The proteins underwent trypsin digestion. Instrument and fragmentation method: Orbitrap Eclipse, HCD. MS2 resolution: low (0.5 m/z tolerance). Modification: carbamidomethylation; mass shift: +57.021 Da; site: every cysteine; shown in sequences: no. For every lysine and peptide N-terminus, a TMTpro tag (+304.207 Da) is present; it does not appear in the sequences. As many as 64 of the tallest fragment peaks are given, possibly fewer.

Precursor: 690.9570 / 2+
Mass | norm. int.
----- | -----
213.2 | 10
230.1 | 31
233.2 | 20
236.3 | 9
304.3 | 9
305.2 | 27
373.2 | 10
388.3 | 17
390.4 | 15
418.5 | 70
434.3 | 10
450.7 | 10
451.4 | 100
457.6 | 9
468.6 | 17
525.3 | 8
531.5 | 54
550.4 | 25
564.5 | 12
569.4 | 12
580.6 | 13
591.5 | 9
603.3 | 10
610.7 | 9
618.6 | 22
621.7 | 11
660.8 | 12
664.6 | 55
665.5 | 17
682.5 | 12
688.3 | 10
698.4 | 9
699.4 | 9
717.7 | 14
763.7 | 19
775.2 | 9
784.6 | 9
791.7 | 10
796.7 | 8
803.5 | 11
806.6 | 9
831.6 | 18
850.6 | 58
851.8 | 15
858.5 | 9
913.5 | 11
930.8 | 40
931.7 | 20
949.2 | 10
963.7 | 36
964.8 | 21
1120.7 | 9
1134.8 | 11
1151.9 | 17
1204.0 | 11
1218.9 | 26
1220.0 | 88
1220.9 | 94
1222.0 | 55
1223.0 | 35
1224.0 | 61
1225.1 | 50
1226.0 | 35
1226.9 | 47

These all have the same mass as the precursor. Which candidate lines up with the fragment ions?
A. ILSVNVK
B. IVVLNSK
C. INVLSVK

A. The matched b and y ions number 12 for A, 4 for B and 6 for C.

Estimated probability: 99%
Assignments: y_1 (451.4) | b_1 (418.5) | y_5 (850.6) | y_3 (664.6) | b_2 (531.5) | b_6 (930.8) | y_6 (963.7) | y_2 (550.4) | b_3 (618.6) | y_6 isotope (964.8) | b_6 isotope (931.7) | y_4 (763.7) | b_5 (831.6) | y_3 isotope (665.5) | y_5 isotope (851.8) | a_1 (390.4) | b_4 (717.7)